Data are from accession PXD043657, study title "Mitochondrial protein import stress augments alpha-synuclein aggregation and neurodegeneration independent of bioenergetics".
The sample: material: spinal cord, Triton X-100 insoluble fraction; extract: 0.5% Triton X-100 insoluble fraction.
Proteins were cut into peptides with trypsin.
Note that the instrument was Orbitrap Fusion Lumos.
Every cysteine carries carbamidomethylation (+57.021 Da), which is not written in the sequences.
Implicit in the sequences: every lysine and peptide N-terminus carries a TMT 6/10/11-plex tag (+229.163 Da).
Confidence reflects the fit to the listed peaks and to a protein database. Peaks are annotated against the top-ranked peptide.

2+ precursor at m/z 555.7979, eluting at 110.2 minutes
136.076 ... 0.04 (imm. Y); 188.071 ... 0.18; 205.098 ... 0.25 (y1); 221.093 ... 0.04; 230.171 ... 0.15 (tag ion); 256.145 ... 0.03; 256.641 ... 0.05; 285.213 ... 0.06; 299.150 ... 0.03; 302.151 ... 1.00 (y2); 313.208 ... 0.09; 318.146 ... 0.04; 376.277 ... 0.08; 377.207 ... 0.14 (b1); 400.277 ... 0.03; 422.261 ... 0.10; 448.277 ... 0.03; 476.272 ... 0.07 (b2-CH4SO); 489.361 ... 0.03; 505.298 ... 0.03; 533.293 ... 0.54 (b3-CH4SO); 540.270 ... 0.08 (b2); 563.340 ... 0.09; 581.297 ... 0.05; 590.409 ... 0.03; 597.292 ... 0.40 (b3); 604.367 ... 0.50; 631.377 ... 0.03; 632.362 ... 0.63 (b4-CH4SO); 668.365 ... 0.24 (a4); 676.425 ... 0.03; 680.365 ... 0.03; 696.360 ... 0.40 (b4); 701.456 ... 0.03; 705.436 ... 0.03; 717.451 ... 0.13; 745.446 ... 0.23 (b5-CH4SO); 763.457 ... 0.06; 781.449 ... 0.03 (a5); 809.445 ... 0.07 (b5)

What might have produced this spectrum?
M(ox)YGVLPW (confidence 0.99)

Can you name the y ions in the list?
y1 and y2.

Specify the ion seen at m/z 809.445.
m/z: 809.445 | Ion: b5 | Description: the first 5 residues (MYGVL), charge 1+